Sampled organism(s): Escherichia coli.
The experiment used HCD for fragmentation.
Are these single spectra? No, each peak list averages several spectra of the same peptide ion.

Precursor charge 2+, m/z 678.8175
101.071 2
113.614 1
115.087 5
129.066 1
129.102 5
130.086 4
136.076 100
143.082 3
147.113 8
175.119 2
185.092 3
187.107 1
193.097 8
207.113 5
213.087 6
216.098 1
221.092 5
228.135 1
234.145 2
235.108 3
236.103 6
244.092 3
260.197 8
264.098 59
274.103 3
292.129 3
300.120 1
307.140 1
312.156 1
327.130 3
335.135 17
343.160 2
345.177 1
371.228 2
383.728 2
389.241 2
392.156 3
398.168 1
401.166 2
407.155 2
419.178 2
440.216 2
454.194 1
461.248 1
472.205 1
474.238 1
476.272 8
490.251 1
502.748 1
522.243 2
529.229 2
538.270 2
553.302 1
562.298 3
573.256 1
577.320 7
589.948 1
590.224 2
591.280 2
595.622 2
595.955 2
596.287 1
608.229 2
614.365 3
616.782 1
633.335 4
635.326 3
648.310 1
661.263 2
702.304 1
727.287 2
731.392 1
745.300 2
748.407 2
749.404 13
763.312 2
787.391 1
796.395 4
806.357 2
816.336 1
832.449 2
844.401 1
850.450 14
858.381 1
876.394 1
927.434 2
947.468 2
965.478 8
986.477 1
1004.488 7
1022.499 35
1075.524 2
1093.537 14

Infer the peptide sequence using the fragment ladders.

Precursor neutral mass is 1355.620 Da (m/z 678.8175, charge state 2+).

Stepping through the y ions from the C-terminus, beginning from water plus a proton (19.018):
y1 147.113: +128.095 = K
y2 260.197: +113.084 = L/I
y3 389.241: +129.044 = E
y4 476.272: +87.031 = S
y5 577.320: +101.048 = T
y7 749.404: +172.084 = tentatively A + T, order unknown
y8 850.450: +101.046 = T
y9 965.478: +115.028 = D
y10 1022.499: +57.021 = G
y11 1093.537: +71.038 = A
Difference between MH+ and the last y ion: 263.09 = an unresolved gap

b ladder from the N-terminus, baseline proton = 1.007:
b ion 264.098: +263.091 = an unresolved gap
b ion 335.135: +71.037 = A
b ion 392.156: +57.021 = G
b ion 608.229: +216.073 = tentatively D + T, or E + S, order unknown

Combined: <gap 263.091>AGDT<gap 172.084>TSELK. These steps give only the mass of each gap. I and L are not distinguished.

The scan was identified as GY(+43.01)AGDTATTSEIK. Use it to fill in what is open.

- GY(+43.01): calculated 263.091, observed 263.091
- AT: calculated 172.085, observed 172.084
Peptide mass: 1355.620 Da (calculated).

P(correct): 99%
Fragment ions: {"internal AG-28": 101.071, "internal AG": 129.066, "y1-18": 129.102, "y1-17": 130.086, "immonium Y": 136.076, "y1": 147.113, "a2": 236.103, "internal AGD": 244.092, "y2": 260.197, "b2": 264.098, "internal GDT": 274.103, "a3": 307.140, "b3": 335.135, "y3-18": 371.228, "y3": 389.241, "b4": 392.156, "internal TTSE": 419.178, "y9-18^2+": 474.238, "y4": 476.272, "y10-18^2+": 502.748, "y11-18^2+": 538.270, "y5": 577.320, "b6-18": 590.224, "b6": 608.229, "b7-18": 661.263, "y7-18": 731.392, "y7": 749.404, "y8": 850.450, "y9-18": 947.468, "y9": 965.478, "y10-18": 1004.488, "y10": 1022.499, "y11-18": 1075.524, "y11": 1093.537}